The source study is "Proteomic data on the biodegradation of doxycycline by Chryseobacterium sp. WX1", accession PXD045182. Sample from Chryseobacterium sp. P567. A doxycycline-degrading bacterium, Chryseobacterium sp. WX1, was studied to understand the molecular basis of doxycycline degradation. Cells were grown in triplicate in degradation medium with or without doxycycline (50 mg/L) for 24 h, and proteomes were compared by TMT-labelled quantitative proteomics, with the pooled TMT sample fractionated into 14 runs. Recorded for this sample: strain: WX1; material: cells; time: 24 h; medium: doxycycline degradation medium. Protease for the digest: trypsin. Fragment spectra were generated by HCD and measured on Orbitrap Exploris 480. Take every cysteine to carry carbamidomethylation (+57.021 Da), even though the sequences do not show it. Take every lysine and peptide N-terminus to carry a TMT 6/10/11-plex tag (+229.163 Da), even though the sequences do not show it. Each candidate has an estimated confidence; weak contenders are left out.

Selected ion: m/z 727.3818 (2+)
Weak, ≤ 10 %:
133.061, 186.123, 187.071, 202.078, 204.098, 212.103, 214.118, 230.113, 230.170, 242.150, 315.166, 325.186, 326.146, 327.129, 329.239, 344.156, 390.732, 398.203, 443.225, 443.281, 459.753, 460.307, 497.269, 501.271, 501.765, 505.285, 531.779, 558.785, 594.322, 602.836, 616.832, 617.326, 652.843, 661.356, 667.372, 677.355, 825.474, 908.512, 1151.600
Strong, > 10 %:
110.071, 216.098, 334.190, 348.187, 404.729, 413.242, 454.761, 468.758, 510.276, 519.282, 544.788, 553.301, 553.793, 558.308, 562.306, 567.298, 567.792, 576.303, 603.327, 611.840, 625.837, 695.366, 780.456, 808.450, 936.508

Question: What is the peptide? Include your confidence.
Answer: VNDHLQTNVAN (prob. 0.99)

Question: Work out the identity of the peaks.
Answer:
133.061,y1+
204.098,y2+
329.239,b1+
443.281,b2+
558.308,b3+
695.366,b4+
808.450,b5+
404.729,b5++
936.508,b6+
468.758,b6++
519.282,b7++
1151.600,b8+
576.303,b8++
625.837,b9++
661.356,b10++
187.071,y2-NH3+
677.355,b4-H2O+
459.753,b6-H2O++
510.276,b7-H2O++
567.298,b8-H2O++
567.792,b8-NH3++
616.832,b9-H2O++
617.326,b9-NH3++
652.843,b10-NH3++
667.372,a4+
780.456,a5+
908.512,a6+
186.123,int(NV-CO)
212.103,int(QT-H2O)
214.118,int(NV)
216.098,int(TN)
230.113,int(QT)
242.150,int(LQ)
315.166,int(TNV)
326.146,int(QTN-H2O)
344.156,int(QTN)
443.225,int(QTNV)
110.071,imm H
230.170,intact tag

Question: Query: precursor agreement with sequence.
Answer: Against the calculated m/z of 727.3835, the error is -2.3 ppm.

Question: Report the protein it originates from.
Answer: Dihydrolipoyl dehydrogenase (lpdA, A0AAD1DVD9, Chryseobacterium indologenes), residues 297 to 307 (other genes whose proteins hold it: 2).

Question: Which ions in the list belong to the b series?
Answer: b1, b2, b3, b4, b5, b6, b7, b8, b9 and b10.